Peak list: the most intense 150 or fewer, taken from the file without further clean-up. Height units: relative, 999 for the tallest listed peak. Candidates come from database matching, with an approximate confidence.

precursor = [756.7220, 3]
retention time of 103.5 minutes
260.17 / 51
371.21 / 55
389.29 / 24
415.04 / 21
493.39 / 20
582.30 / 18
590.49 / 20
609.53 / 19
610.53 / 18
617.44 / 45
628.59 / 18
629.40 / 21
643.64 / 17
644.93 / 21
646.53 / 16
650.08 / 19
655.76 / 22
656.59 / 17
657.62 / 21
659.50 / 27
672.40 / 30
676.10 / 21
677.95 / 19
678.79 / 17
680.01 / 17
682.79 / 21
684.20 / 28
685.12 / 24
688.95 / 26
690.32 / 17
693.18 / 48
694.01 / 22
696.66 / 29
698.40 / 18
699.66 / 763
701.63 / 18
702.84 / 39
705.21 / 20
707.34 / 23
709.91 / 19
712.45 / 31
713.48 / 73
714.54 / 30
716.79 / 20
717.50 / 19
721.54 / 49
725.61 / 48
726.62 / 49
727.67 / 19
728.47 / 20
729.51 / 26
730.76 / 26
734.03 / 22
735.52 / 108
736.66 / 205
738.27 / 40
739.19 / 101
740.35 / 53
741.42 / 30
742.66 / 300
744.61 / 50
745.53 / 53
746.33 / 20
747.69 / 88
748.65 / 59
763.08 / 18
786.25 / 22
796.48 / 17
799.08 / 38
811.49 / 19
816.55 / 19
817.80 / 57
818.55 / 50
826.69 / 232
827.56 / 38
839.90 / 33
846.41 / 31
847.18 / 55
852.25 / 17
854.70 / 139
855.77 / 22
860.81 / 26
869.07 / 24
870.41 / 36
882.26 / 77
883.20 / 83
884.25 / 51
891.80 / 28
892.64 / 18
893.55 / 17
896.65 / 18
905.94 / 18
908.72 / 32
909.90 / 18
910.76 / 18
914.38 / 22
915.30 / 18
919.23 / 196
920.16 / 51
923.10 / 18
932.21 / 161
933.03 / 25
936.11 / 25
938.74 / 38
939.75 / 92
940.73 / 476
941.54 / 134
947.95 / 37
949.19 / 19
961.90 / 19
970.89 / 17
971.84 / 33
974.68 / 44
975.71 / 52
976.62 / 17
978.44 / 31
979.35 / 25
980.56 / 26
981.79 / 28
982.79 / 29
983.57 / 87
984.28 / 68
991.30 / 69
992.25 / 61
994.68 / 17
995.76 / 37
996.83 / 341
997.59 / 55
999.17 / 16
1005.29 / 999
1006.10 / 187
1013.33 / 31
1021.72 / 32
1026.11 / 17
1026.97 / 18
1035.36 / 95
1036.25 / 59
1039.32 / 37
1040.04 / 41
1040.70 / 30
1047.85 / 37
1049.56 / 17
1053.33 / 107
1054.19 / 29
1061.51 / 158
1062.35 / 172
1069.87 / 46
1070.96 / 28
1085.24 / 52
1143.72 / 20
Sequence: [Carbamyl]-ELRTERPSIYSFELDEIK (70%)
Observed mass: 2267.144 Da
Annotation: 260.17 y2 | 389.29 y3 | 617.44 y5 | 980.56 y8 | 699.66 y17+++ | 826.69 b13++ | 883.20 b14++ | 940.73 b15++ | 1005.29 b16++ | 1061.51 b17++ | 854.70 y14-H2O++

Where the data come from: Origin (species): Bacillus subtilis subsp. subtilis str. 168. Sample details: strain: 168 trp+; material: cells; extract: Lys-C digest; method: LTQ Orbitrap Elite, CID. Dissociation method: CID. Fragments were measured at unit resolution, so match them within 0.5 m/z.